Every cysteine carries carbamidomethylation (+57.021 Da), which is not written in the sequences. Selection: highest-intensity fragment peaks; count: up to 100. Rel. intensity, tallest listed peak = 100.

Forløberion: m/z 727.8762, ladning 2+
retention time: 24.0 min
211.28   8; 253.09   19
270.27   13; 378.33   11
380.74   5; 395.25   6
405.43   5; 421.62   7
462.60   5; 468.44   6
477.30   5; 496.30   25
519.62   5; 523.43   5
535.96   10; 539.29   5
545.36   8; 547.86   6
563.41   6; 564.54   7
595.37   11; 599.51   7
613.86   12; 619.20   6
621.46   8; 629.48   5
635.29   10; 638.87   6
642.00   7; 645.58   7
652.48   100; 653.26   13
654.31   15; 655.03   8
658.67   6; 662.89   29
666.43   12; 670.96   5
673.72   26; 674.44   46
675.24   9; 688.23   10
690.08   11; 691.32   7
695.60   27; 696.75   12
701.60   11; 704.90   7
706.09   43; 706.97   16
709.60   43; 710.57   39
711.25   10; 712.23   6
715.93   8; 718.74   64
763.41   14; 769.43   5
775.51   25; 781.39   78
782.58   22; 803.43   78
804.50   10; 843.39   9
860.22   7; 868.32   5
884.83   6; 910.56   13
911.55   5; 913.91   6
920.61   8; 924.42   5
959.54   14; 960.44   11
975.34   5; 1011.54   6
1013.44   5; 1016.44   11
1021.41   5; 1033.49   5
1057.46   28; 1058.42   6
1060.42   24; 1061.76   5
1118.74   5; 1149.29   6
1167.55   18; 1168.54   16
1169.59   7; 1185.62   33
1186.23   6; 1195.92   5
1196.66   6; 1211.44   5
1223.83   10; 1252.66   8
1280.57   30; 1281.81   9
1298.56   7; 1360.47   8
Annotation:
mz,ion
270.27,b2
395.25,y3
496.30,y4
545.36,b4
595.37,y5
652.48,y6
674.44,b5
718.74,parent-H2O^2
763.41,y7-H2O
781.39,y7
782.58,y7 M+1
803.43,b6
804.50,b6 M+1
843.39,b7-NH3
910.56,y8
911.55,y8 M+1
959.54,b8
1057.46,y9
1058.42,y9 M+1
1167.55,y10-H2O
1185.62,y10
1252.66,a11
1280.57,b11
Likeliest peptide: LRQFEEGVTYGR
Posterior probability: 0.99
Modifications: none
Formula: C64H99N19O20
Calculated monoisotopic mass: 1453.7314 Da
Explained intensity: 45%
Bonds covered: 9 of 11
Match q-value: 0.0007
Organism: Trypanosoma brucei
Measured neutral mass: 1453.738 Da

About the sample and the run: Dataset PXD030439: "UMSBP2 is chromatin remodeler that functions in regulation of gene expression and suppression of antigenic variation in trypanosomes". Species: Trypanosoma brucei. The sample: material: cell lysate; treatment: affinity pull-down with TbUMSBP2 bait; extract: high-salt eluate, SDS-PAGE gel band, tryptic digest. For digestion, trypsin was used. Run on LTQ Orbitrap, fragmented with CID. The fragment scans are low resolution (about ±0.5 m/z).